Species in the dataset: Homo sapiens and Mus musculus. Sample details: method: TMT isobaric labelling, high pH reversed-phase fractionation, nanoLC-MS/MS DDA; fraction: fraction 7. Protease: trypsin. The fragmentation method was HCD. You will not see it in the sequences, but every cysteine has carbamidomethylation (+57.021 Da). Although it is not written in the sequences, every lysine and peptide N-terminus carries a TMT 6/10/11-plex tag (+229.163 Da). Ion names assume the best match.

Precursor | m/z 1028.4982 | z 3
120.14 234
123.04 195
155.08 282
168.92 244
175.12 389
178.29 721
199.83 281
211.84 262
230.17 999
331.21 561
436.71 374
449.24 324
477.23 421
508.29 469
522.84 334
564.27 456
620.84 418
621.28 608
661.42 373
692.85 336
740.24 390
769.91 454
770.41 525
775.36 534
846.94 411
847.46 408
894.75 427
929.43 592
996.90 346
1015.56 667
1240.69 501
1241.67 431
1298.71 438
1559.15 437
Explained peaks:
m/z 175.12: y1 +R
m/z 661.42: y3 +KE
m/z 331.21: y3 2+
m/z 1015.56: y7
m/z 508.29: y7 2+
m/z 1240.69: y10 +PGA
m/z 620.84: y10 2+
m/z 769.91: y14 2+
m/z 846.94: y16 2+ +PG
m/z 477.23: b2 +SC
m/z 564.27: b3 +S
m/z 621.28: b4 +G
m/z 775.36: b6 +PG
m/z 929.43: b8 +PG
m/z 449.24: a2
m/z 155.08: internal GP
m/z 230.17: cleaved tag
m/z 770.41: y14 2+ isotope
Proposed peptide: SCSGPGPGSSSGSGPGPGSGPGAPAADKER (confidence 90%)
Mods: only the fixed ones
Mass error: -1.7 ppm
Intensity explained: 61%
Source protein: Ankyrin repeat- and BTB/POZ domain-containing protein 3 (Abtb3, Q6GQW0)
Protein positions: 260-289
Precursor neutral mass: 3082.473 Da
Residues whose order the peaks leave open: S1-C2, P5-G6, P7-G8, S9-G14, P15-G16, P17-G20, P21-A23, P24-D27, K28-E29